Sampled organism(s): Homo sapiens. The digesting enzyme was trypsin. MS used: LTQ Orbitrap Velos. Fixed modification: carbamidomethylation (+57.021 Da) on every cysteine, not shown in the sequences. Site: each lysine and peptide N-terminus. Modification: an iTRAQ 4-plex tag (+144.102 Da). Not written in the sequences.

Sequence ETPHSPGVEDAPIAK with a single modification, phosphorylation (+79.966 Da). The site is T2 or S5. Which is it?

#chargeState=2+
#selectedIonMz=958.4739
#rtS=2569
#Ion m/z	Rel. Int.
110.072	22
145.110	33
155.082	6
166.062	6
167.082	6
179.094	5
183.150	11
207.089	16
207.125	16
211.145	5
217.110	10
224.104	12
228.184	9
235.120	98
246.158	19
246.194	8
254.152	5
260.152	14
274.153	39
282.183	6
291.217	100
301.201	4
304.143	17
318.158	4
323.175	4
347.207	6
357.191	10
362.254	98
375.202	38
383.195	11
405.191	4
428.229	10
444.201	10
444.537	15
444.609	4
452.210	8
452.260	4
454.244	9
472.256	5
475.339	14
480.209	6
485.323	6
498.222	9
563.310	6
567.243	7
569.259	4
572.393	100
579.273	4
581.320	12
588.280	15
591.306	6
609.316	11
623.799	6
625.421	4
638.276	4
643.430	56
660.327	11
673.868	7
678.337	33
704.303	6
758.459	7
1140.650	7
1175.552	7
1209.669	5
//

b(2) at 375.202, b(3) at 472.256 and b(4) at 609.316: consistent with S5, not with T2. The modification resides on S5; written in full, ETPHS[Phospho]PGVEDAPIAK.

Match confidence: 0.99
Matched peaks:
H immonium	110.072
intact tag	145.110
int PG	155.082
int PI-CO	183.150
int PH-CO	207.125
int PI	211.145
int PH	235.120
a(1)	246.158
int PGV	254.152
b(1)	274.153
int API	282.183
y(1)	291.217
a(2)	347.207
b(2)-H2O	357.191
y(2)	362.254
b(2)	375.202
int PGVE	383.195
b(3)-H2O	454.244
b(3)	472.256
y(3)	475.339
int PGVED	498.222
int PGVEDA	569.259
y(4)	572.393
a(4)	581.320
b(10)-H3PO4^2	588.280
b(4)-H2O	591.306
b(4)	609.316
b(11)-H3PO4^2	623.799
y(5)	643.430
y(12)-H3PO4^2	673.868
b(5)-H3PO4	678.337
y(6)	758.459
y(10)	1140.650
b(10)-H3PO4	1175.552
y(11)-H3PO4	1209.669